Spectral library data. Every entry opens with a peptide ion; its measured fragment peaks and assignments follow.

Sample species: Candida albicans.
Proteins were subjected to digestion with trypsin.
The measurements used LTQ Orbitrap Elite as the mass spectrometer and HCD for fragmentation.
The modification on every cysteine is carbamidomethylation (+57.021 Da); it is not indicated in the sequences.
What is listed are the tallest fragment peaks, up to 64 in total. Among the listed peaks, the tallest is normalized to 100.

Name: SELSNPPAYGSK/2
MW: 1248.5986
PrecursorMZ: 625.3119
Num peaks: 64
101.072 5
102.056 9 imm. E
110.072 9
120.082 6
126.056 5
129.103 31 y1-18
130.051 15
130.087 5 y1-17
136.076 19 imm. Y
147.077 21
147.114 10 y1
154.051 6
157.062 5
171.077 6
173.130 4 int LS-28
183.150 4
189.088 36 a2
199.182 29
201.124 9 int LS
202.083 7 int SN
217.083 76 b2
226.120 13
227.176 16
235.120 3
235.145 8
241.083 7
245.078 4
251.102 3
258.110 10
266.152 5 int PPA
275.209 6
291.168 9 y3
297.157 4 int LSN-18
312.157 4 b3-18
315.167 4 int LSN
330.168 12 b3
355.163 9
360.192 7 y7^2
399.190 6 b4-18
417.204 5 b4
429.216 6 int PPAY
454.234 12 y4
484.206 6
486.232 4
513.241 4
519.284 4
525.271 4 y5
529.260 4
548.239 4
573.269 3 int PPAYGS
591.280 9
619.315 5
622.323 22 y6
630.276 11
701.365 7 y7-18
719.376 100 y7
763.349 11
833.420 12 y8
862.420 11
902.456 6
903.444 4
920.453 19 y9
1025.487 18
1033.536 5 y10
Certainty: 99%

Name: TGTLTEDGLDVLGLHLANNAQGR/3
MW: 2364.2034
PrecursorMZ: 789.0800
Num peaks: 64
101.072 24 imm. Q
104.054 52
110.072 40 imm. H
120.082 29
129.103 22
130.087 15
136.076 50
147.114 30
159.077 55 b2
169.135 14
175.120 16 y1
183.114 20
187.145 68 int TL-28
188.104 28
197.130 15 int TL-18
198.088 28
201.124 51 int LD-28
214.120 29
215.140 35 int TL
216.099 77
228.135 13
229.119 16 int LD
231.098 15 int TE
242.115 77 b3-18
244.166 20
260.125 100 b3
260.198 23
262.119 15
286.141 18 int DGL
327.204 32
329.129 21
347.140 29
355.199 25 b4-18
393.159 14
401.169 18 int DGLD
456.249 14 b5-18
490.757 20 y9^2
493.281 14
575.811 15 y11^2
601.286 15
632.355 17 y12^2
632.854 18 y12^2 isotope
646.381 35
659.326 24 y6
681.887 18 y13^2
730.364 68 y7
739.404 16 y14^2
761.407 73
820.385 14
824.455 36 y16^2
843.447 56 y8
860.477 86
881.968 31 y17^2
882.468 40 y17^2 isotope
937.987 17
946.489 33 y18^2
973.561 20
980.507 66 y9
997.014 55 y19^2
1058.523 13
1087.606 32
1150.613 64 y11
1234.678 30
1263.701 34 y12
Certainty: 99%

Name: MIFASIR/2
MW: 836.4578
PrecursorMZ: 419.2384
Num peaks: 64
101.072 6
104.054 39 imm. M
110.072 38
115.088 6
116.071 6
120.082 88 imm. F
127.088 23
129.103 52
130.066 6
130.087 20
132.081 20
136.077 45
143.119 13
147.114 32
157.134 12
158.093 23 y1-17
159.092 9
169.135 6
171.114 8
172.117 59
173.130 27
175.091 9
175.120 63 y1
183.150 6
185.130 14
187.145 7
191.119 6
197.130 5
199.182 54
200.140 7
201.125 14
215.140 8
216.115 6
217.138 100 a2
219.113 8
226.120 6
227.177 25
233.166 8
244.109 9
245.133 9 b2
246.182 8
248.161 6
249.162 7
251.151 9
260.199 6
261.158 13
271.178 10 y2-17
277.155 12
283.142 6
288.204 14 y2
298.215 7
306.147 7 int FAS
318.179 22
358.212 7 y3-17
375.240 10 y3
431.263 19
446.276 23 y4
484.329 6
502.302 22
576.323 6 y5-17
593.344 87 y5
615.386 35
706.430 16 y6
728.472 9
Certainty: 99%

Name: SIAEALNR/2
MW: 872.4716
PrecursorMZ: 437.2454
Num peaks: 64
101.072 3
102.056 6 imm. E
104.054 16
110.072 15
112.088 3 imm. R-17
120.082 25
128.108 6
129.103 14
130.087 10
136.077 14
141.103 9
143.119 5
147.114 10
155.119 6
157.135 3
158.093 5 y1-17
159.114 15
169.134 7
172.117 16
173.095 6
173.130 100 a2
175.120 27 y1
183.114 8 b2-18
185.166 3
187.109 3
187.145 18
197.130 14
199.182 7
200.140 26
201.088 8
201.125 22 b2
207.114 4
215.140 24
217.138 36
228.135 8
243.135 7
245.133 5
255.147 3
258.146 5
262.152 12
272.132 6
272.173 59
305.184 5
353.220 11
402.249 6 y3
419.228 6
428.264 45
448.217 3
473.286 19 y4
516.253 3
516.311 3
532.312 11
539.284 3
543.290 3
547.286 6
602.330 13 y5
629.314 3
629.405 3
630.323 20
645.395 10
660.371 9
673.366 58 y6
725.387 3
743.406 6
Certainty: 99%

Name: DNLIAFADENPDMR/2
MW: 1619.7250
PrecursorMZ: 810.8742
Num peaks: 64
101.072 9
102.056 8 imm. E
110.072 17
120.082 29 imm. F
129.103 17
130.087 8
136.077 29
147.114 15
158.093 5 y1-17
159.092 7
167.155 5
171.113 5
173.130 13
175.120 17 y1
183.150 10
185.057 9
185.166 8
187.109 14
195.150 4
199.182 7 int LI-28
200.141 6 int NL-28
201.125 14
202.083 8 a2
211.146 8
213.052 6 b2-17
213.161 8
215.104 7
215.141 7
227.176 5 int LI
228.136 6 int NL
229.119 5
230.079 100 b2
240.100 6
242.151 5
244.093 6 int EN
280.167 5
294.185 6
306.161 31 y2
315.168 13 a3
329.147 5
343.163 46 b3
354.205 10
446.246 12
456.248 6 b4
501.216 5 y4-17
518.245 5 y4
547.295 5
625.322 5
632.287 8 y5
761.333 11 y6
812.918 8
876.354 10 y7
944.487 7
947.391 18 y8
1001.577 5
1028.508 5
1069.585 8
1094.464 26 y9
1130.549 5
1165.497 39 y10
1167.519 11
1168.539 6
1278.583 11 y11
1279.608 6
Certainty: 99%

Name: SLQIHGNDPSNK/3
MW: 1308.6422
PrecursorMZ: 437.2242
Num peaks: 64
101.072 3 imm. Q
110.072 13 imm. H
116.072 2
120.082 4
128.108 3
129.066 1
129.103 16 y1-18
130.087 4 y1-17
136.076 2
147.113 6 y1
156.078 1
158.093 2
166.062 1
173.129 42 a2
175.120 13
184.072 1
185.093 2
195.090 1
196.145 3
197.130 3
198.863 1
201.124 3 b2
209.093 1
214.156 3
224.140 1
226.120 3
234.125 1
242.151 2
244.131 2 y2-17
251.151 2
261.157 4 y2
307.164 2
348.191 2 y3
361.201 2
362.184 2
379.210 2 int QIH
405.219 5
417.715 2
423.694 2
424.159 10 int HGND
427.233 1 y4-18
431.217 2 precursor-18^3
434.701 4 y8^2
439.729 100
445.243 16 y4
537.243 2
546.762 3 y10-17^2
563.262 2
572.355 1
591.254 2
647.292 3
648.279 6
665.302 2
676.342 5
704.342 3
722.358 1
725.377 2
731.336 4 y7
824.393 1
848.404 1
849.404 1
853.474 6
856.470 12
868.393 3 y8
Certainty: 99%